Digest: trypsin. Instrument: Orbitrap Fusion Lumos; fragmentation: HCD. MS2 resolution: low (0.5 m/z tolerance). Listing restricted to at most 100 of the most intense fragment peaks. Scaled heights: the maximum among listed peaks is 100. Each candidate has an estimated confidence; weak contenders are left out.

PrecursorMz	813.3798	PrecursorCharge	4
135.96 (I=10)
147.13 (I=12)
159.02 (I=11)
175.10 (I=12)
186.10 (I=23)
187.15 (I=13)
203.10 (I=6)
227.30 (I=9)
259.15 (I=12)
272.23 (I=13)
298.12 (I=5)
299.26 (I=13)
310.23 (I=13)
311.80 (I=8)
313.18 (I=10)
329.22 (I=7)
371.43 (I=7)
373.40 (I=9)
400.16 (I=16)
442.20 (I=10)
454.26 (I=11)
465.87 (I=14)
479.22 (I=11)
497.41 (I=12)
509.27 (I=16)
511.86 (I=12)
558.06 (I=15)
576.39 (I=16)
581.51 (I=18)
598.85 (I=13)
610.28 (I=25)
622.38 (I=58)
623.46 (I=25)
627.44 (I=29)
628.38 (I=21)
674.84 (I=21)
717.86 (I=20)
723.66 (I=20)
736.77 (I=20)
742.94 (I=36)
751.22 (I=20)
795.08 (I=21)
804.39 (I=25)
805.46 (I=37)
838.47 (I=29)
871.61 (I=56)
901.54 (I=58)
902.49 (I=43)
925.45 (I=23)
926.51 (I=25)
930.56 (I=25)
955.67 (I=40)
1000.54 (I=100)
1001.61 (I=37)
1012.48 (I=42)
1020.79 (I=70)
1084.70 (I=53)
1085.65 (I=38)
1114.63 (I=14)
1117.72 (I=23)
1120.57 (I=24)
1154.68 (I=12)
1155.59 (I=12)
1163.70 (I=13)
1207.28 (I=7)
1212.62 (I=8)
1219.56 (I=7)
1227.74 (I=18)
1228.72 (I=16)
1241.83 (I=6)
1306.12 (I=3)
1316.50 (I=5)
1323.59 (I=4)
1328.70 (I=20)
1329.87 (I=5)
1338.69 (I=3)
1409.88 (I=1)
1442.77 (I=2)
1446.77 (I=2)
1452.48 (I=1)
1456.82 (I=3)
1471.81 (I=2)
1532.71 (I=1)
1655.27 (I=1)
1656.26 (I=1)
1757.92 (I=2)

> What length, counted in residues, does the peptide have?
Its length is 30 residues.

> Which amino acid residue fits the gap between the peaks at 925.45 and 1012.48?
The distance between the peaks is 87.03, which fits the residue mass of serine (S), 87.03.

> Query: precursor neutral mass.
The neutral mass is 3249.490 Da, from (m/z − 1.00728) × 4.

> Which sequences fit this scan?
TRNSGIWDSPELDRNPAEEASSSEPAGSYK
Probability: 99%

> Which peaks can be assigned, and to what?
147.13 y1 | 159.02 Imm-W | 310.23 y2 | 311.80 y6++ | 454.26 y4 | 465.87 b8++ | 509.27 b9++ | 558.06 b10++ | 581.51 b15+++ | 622.38 y6 | 623.46 y6 13C | 723.66 b19+++ | 805.46 b22+++ or b14-H2O++ | 838.47 y8 | 871.61 b15++ | 925.45 y9 | 930.56 b8 | 955.67 b17++ | 1000.54 b9-NH3 | 1001.61 b9-NH3 13C | 1012.48 y10 | 1084.70 b19++ | 1114.63 b10 | 1117.72 y21++ | 1154.68 b21-H2O++ | 1163.70 b21++ | 1207.28 b22++ | 1212.62 y12 | 1241.83 b23-H2O++ | 1306.12 b24-H2O++ | 1323.59 y13-H2O | 1328.70 a12 | 1338.69 b12-H2O | 1471.81 b13

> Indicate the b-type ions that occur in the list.
b8, b9, b10, b13, b15, b17, b19, b21 and b22.